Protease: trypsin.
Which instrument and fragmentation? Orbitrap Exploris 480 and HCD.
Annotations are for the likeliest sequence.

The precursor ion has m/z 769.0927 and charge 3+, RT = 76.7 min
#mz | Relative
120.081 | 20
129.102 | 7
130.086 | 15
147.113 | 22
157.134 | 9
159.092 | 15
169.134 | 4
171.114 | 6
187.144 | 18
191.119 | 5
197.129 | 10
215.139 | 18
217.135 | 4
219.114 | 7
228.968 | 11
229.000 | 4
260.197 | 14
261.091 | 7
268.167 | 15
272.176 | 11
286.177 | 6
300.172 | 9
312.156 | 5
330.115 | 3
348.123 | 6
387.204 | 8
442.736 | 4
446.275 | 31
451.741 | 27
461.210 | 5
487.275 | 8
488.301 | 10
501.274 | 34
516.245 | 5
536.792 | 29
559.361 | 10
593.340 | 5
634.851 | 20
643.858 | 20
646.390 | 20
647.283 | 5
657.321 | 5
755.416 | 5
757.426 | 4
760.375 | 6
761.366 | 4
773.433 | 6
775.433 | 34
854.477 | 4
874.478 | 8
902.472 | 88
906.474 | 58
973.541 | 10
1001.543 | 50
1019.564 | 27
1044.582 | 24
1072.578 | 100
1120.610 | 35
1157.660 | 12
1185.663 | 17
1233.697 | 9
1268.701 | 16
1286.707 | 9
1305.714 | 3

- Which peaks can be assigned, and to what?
  imm(F)	120.081
y_1-H2O	129.102
y_1-NH3	130.086
y_1	147.113
imm(W)	159.092
internal-VA	171.114
internal-IT-CO	187.144
a_2	191.119
internal-IT-H2O	197.129
internal-IT	215.139
b_2	219.114
y_2	260.197
internal-ME	261.091
internal-AIT-H2O	268.167
internal-LW-CO	272.176
internal-AIT	286.177
internal-LW	300.172
internal-MES-H2O	330.115
internal-MES	348.123
internal-SLW	387.204
b_8-H2O(2+)	442.736
y_3	446.275
b_8(2+)	451.741
internal-LMES	461.210
b_4	488.301
b_9(2+)	501.274
internal-ESLW	516.245
b_10(2+)	536.792
y_4	559.361
b_11(2+)	593.340
b_12-H2O(2+)	634.851
b_12(2+)	643.858
y_5	646.390
b_7-H2O	755.416
y_6-H2O	757.426
b_7	773.433
y_6	775.433
a_8	874.478
b_8	902.472
y_7	906.474
a_9	973.541
b_9	1001.543
y_8	1019.564
a_10	1044.582
b_10	1072.578
y_9	1120.610
b_11	1185.663
y_10	1233.697
b_12-H2O	1268.701
b_12	1286.707

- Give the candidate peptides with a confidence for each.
  1) FALRPTSEVAITLMESLWIK [99%]

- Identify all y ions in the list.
  y1, y2, y3, y4, y5, y6, y7, y8, y9 and y10.

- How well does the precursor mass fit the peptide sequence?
  Since the calculated m/z is 769.0923, the error works out to +0.5 ppm.

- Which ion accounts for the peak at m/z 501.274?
  The annotation at m/z 501.274 is b_9(2+), which stands for the first 9 residues (FALRPTSEV), charge 2+.

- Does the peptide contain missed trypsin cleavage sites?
  The peptide contains none.